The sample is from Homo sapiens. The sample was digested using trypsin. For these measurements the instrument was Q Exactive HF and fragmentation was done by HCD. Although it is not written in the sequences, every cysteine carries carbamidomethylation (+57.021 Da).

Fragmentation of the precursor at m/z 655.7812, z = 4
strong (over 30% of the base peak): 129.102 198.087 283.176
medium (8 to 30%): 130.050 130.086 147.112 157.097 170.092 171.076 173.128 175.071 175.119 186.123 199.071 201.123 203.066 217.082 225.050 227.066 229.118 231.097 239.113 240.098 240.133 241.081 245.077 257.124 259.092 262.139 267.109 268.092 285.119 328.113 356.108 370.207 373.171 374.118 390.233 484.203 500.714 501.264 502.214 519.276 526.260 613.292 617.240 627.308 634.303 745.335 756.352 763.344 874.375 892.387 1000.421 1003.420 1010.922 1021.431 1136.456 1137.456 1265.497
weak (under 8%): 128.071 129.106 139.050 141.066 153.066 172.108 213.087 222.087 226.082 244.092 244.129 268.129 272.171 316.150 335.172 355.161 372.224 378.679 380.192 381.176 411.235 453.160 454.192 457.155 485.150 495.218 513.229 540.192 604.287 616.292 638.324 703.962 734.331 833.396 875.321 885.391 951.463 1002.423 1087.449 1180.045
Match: [+26.0157]-NGSLDSPGKQDTEEDEEEDEKDK
How sure: 0.90
PTMs: an acetaldehyde adduct on the N-terminus; Monoisotopic mass: 2619.0944 Da; Matched intensity: 56%; Bond coverage: 15 of 22; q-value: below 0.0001; Protein match: Nuclear migration protein nudC (NUDC, Q9Y266); Location: 134-156; Taxon: Homo sapiens; Precursor neutral mass: 2619.096 Da
Assignments:
129.102 → y1-H2O
198.087 → b2
283.176 → PGK internal
262.139 → y2
634.303 → y5
257.124 → a3
763.344 → y6
519.276 → y4
285.119 → b3
267.109 → b3-H2O
390.233 → y3
170.092 → a2
892.387 → y7
147.112 → y1
373.171 → y6-H2O++
1137.456 → y9 isotope
1021.431 → y8
1136.456 → y9
130.086 → y1-NH3
526.260 → PGKQD internal
356.108 → EED-H2O internal
745.335 → y6-H2O
268.092 → b3-NH3
502.214 → y8-H2O++
1265.497 → y10
501.264 → y4-H2O
1003.420 → y8-H2O
627.308 → PGKQDT internal
370.207 → SPGK internal
1010.922 → y17++
374.118 → EED internal
874.375 → y7-H2O
380.192 → b4-H2O
513.229 → b5
316.150 → SLD internal
616.292 → y5-H2O
411.235 → PGKQ internal
495.218 → b5-H2O
244.129 → y2-H2O
381.176 → b4-NH3
141.066 → b1
372.224 → y3-H2O